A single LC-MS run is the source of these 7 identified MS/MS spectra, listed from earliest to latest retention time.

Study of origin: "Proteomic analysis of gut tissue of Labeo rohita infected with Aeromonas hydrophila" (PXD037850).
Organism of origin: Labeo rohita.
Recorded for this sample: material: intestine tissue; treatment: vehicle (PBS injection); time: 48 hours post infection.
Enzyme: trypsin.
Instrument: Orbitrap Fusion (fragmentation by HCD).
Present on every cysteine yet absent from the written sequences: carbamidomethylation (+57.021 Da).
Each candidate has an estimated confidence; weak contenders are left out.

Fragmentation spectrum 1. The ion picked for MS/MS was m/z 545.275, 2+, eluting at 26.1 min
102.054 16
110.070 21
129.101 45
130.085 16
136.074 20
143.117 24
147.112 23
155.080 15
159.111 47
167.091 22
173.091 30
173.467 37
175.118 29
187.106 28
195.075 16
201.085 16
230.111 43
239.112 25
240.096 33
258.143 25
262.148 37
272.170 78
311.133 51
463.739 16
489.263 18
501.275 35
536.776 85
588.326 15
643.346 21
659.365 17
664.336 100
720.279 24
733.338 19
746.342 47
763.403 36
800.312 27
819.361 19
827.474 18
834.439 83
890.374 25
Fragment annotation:
- 147.112: y1+ +K
- 489.263: y4+ +VQD
- 588.326: y5+ +V
- 659.365: y6+ +A
- 201.085: b2+ +EA
- 129.101: y1-H2O+
- 130.085: y1-NH3+
- 102.054: a1+
- 173.091: a2+
First choice: EAETAVVQDK
Assignment confidence: high, 90%

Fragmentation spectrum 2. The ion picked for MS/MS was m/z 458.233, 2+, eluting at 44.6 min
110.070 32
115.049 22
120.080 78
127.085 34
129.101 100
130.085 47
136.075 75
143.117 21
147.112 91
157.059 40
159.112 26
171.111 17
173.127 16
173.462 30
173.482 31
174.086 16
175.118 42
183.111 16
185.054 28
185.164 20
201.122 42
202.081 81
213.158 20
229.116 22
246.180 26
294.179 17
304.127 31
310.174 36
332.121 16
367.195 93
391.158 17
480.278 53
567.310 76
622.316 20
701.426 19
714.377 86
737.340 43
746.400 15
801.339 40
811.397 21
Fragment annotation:
- 147.112: y1+ +K
- 310.174: y2+ +Y
- 367.195: y3+ +G
- 480.278: y4+ +I
- 567.310: y5+ +S
- 714.377: y6+ +F
- 202.081: b2+ +SN
- 129.101: y1-H2O+
- 130.085: y1-NH3+
- 811.397: y7-NH3+
- 185.054: b2-NH3+
- 332.121: b3-NH3+
- 174.086: a2+
- 143.117: internal IG-CO
- 171.111: internal IG
- 173.127: internal SI-CO
- 183.111: internal SI-H2O
- 201.122: internal SI
- 120.080: Imm-F
- 136.075: Imm-Y
First choice: SNFSIGYK
Assignment confidence: very high, 99%

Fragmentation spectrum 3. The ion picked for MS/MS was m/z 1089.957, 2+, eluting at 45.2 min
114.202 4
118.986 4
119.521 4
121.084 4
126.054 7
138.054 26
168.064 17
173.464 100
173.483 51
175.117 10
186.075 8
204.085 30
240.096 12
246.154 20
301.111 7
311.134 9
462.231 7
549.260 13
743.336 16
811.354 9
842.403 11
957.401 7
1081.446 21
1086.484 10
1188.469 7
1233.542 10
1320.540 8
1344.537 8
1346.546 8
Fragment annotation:
- 175.117: y1+ +R
- 246.154: y2+ +A
- 462.231: y4+ +TD
- 549.260: y5+ +S
- 743.336: y7+ +GH
- 842.403: y8+ +V
- 1086.484: y10+ +ED
- 1233.542: y11+ +F
- 811.354: y15++
- 240.096: b2-H2O+
- 311.134: b3-H2O+
- 1081.446: p-NH3++
- 301.111: internal AGGD
First choice: EQAGGDATESFEDVGHSTDAR
Assignment confidence: high, 90%

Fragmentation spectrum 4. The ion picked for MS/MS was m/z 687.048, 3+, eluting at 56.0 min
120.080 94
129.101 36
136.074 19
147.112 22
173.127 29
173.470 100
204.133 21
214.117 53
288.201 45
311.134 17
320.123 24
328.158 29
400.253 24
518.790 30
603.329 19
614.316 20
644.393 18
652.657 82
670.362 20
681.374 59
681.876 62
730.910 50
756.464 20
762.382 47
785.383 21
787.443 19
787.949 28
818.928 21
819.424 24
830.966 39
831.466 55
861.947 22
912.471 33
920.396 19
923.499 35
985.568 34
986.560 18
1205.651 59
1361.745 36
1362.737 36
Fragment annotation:
- 147.112: y1+ +K
- 400.253: y4+ +PGV
- 756.464: y7+ +SLR
- 985.568: y9+ +TQ
- 1205.651: y11+ +GY
- 603.329: y11++
- 1361.745: y13+ +GV
- 681.374: y13++
- 730.910: y14++ +V
- 787.443: y15++ +L
- 830.966: y16++ +S
- 923.499: y18++ +NA
- 214.117: b2+ +VN
- 328.158: b3+ +N
- 129.101: y1-H2O+
- 311.134: b3-NH3+
- 136.074: Imm-Y
- 681.876: y13++ 13C
- 787.949: y15++ 13C
- 831.466: y16++ 13C
- 1362.737: y13+ 13C
First choice: VNNASLVGVGYTQSLRPGVK
Assignment confidence: very high, 99%

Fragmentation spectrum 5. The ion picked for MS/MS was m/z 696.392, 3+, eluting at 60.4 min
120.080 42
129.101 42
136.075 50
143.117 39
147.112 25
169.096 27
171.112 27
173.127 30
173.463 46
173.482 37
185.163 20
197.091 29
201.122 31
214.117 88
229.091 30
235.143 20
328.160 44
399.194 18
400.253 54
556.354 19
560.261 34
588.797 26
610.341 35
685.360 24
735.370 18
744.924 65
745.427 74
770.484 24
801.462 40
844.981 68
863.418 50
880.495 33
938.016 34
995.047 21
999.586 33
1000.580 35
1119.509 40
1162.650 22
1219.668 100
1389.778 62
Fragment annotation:
- 147.112: y1+ +K
- 400.253: y4+ +PGV
- 556.354: y5+ +R
- 770.484: y7+ +TL
- 999.586: y9+ +TQ
- 1162.650: y10+ +Y
- 1219.668: y11+ +G
- 610.341: y11++
- 1389.778: y13+ +GI
- 744.924: y14++ +V
- 801.462: y15++ +L
- 844.981: y16++ +S
- 880.495: y17++ +A
- 214.117: b2+ +VN
- 328.160: b3+ +N
- 399.194: b4+ +A
- 129.101: y1-H2O+
- 197.091: b2-NH3+
- 143.117: internal GI-CO
- 171.112: internal GI
- 173.127: internal SL-CO
- 201.122: internal SL
- 229.091: internal NN
- 136.075: Imm-Y
- 745.427: y14++ 13C
- 1000.580: y9+ 13C
First choice: VNNASLVGIGYTQTLRPGVK
Assignment confidence: very high, 99%

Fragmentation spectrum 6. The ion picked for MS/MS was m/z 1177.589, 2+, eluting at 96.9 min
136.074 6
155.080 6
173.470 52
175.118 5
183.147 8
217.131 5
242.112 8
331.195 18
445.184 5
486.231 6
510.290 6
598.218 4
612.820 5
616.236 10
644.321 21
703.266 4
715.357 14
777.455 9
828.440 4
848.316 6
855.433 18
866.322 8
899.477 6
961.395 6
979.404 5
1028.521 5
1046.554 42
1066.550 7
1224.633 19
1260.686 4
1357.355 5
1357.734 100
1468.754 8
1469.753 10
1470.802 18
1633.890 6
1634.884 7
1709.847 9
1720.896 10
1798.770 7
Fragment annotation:
- 175.118: y1+ +R
- 777.455: y6+
- 1046.554: y9+ +PGD
- 1260.686: y11+ +TL
- 1357.734: y12+ +P
- 1633.890: y14+ +YL
- 1720.896: y15+ +S
- 616.236: b6-H2O+
- 703.266: b7-H2O+
- 866.322: b8-H2O+
- 979.404: b9-H2O+
- 155.080: internal PG
- 136.074: Imm-Y
- 1634.884: y14+ 13C
First choice: DGTCTVSYLPTLPGDYNILVR
Assignment confidence: high, 90%

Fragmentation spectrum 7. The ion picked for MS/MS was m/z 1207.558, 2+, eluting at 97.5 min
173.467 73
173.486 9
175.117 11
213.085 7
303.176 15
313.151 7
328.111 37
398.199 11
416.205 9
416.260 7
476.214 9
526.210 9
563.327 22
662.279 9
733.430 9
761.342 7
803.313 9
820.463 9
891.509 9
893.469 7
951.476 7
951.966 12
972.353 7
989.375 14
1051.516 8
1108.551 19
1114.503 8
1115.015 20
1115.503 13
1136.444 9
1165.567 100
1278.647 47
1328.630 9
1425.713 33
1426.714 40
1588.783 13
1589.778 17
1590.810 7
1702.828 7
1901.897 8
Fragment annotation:
- 175.117: y1+ +R
- 303.176: y3+ +GA
- 416.260: y4+ +L
- 563.327: y5+ +F
- 733.430: y7+ +GI
- 820.463: y8+ +S
- 891.509: y9+ +A
- 1051.516: y10+ +C
- 1108.551: y11+ +G
- 1165.567: y12+ +G
- 1278.647: y13+ +I
- 1425.713: y14+ +F
- 1588.783: y15+ +Y
- 1702.828: y16+ +N
- 1114.503: y21++
- 989.375: b9+
- 1136.444: b10+ +F
- 972.353: b9-NH3+
- 213.085: internal PD
- 313.151: internal PTN
- 328.111: internal PDD
- 476.214: internal PTNY
- 526.210: internal PDDPT
- 1426.714: y14+ 13C
- 1589.778: y15+ 13C
First choice: DAPDDPTNYFIGGCASGIFLGAR
Assignment confidence: very high, 99%